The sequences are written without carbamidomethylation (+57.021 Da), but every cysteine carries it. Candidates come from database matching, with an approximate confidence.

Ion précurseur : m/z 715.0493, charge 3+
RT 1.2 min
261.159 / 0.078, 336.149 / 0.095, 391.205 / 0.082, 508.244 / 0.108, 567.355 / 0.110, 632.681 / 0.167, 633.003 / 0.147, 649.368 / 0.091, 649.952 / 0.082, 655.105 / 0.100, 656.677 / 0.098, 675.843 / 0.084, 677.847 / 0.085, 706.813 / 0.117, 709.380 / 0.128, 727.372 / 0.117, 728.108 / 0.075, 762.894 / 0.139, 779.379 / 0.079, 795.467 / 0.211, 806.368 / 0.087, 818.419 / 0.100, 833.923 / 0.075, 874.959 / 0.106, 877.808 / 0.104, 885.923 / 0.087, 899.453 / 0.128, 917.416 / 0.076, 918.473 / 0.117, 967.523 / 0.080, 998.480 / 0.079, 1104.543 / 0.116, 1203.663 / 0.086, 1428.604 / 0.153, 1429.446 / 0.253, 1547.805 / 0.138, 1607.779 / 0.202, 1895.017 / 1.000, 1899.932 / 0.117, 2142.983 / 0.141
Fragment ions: 567.355 [y5], 795.467 [y7], 1547.805 [y13], 1895.017 [y16], 336.149 [b3], 1104.543 [b9], 885.923 [b15²⁺], 709.380 [p-NH3³⁺]
Proposed peptide: TFSFLHELEMLLDHGLIK (highly likely, 90%)
Chemical formula: C100H155N23O27S | Monoisotopic mass: 2142.1183 Da | Error: +3.6 ppm | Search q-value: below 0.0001 | Measured neutral mass: 2142.126 Da

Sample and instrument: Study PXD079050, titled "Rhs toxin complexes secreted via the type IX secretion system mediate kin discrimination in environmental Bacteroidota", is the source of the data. The sample was sourced from Chryseobacterium nematophagum. Protein cleavage by trypsin. The data come from timsTOF HT.